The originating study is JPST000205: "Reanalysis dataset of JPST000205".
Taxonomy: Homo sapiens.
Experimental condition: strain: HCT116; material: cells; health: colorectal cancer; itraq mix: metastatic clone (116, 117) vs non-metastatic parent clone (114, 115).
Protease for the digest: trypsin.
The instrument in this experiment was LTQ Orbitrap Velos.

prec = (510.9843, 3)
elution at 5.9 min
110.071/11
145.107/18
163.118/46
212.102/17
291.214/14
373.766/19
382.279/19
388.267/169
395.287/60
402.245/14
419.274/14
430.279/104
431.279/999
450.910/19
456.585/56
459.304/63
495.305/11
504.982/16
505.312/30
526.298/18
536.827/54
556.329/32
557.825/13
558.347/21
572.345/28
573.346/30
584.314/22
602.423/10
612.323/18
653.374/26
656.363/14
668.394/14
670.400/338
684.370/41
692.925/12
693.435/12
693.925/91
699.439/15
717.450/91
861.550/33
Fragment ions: 212.102 internal PN, 291.214 y1, 373.766 b3++, 388.267 y2, 431.279 b4++, 459.304 y3, 504.982 p-H2O+++, 505.312 p-NH3+++, 536.827 b6++, 557.825 y8++, 572.345 b7++, 573.346 y4, 653.374 y5-NH3, 670.400 y5, 861.550 b4
Rank 1: (itraq4)-K(itraq4)GK(itraq4)DPNAPK(itraq4), probability 99%
Chemical formula: C57[13C]12H119N17[15N]4O17 | Monoisotopic mass: 1529.9377 Da | Cleavages seen: 7 of 8 | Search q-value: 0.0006 | Neutral mass: 1529.931 Da | Residues the ladder does not order: G2-K3